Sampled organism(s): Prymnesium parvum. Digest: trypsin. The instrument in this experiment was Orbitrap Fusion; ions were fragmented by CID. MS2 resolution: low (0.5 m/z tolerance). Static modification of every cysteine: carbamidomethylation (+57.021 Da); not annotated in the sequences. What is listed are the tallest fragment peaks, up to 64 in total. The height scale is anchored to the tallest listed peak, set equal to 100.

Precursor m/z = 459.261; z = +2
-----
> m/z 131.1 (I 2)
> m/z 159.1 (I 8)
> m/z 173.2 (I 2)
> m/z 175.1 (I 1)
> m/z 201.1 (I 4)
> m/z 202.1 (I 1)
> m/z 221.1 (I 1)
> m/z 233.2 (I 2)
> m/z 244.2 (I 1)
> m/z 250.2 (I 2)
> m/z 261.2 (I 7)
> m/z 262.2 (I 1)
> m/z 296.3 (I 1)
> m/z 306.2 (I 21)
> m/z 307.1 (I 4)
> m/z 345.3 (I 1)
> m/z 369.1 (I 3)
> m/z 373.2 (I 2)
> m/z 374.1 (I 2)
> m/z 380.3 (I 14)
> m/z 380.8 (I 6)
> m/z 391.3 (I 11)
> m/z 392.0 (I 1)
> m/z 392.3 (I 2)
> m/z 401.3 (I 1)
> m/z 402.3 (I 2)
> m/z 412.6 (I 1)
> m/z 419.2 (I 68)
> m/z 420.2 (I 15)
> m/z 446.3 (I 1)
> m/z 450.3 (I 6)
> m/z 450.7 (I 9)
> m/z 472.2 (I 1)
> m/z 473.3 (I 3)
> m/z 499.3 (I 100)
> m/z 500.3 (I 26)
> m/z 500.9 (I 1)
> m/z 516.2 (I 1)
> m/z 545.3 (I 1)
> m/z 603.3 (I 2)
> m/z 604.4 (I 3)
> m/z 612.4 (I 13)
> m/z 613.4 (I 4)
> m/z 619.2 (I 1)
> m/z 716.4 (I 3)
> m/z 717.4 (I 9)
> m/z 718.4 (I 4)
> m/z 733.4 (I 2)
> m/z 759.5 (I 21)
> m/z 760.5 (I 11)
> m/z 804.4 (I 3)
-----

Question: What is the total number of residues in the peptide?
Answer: 9 residues in total.

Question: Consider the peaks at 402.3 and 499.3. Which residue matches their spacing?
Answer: The separation is 97.0, consistent with proline (P) at residue mass 97.1.

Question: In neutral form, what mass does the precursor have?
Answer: M = (m/z − 1.00728) × 2 = 916.507 Da.

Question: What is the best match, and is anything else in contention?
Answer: {"SAFIPGGIR": "near certain, 99%"}

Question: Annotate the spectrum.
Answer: b2 159.1, y1 175.1, y5^2 250.2, b3 306.2, y3 345.3, y7^2 380.3, a4 391.3, y4 402.3, b4 419.2, b4 iso1 420.2, precursor-H2O^2 450.3, y5 499.3, y5 iso1 500.3, y6 612.4, y6 iso1 613.4, y7 759.5, y7 iso1 760.5

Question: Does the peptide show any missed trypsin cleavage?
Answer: None.

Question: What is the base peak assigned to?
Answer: The ion at m/z 499.3 is y5, corresponding to the last 5 residues (PGGIR), charge 1+.

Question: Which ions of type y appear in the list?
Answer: y1, y3, y4, y5, y6 and y7.

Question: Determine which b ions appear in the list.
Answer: b2, b3 and b4.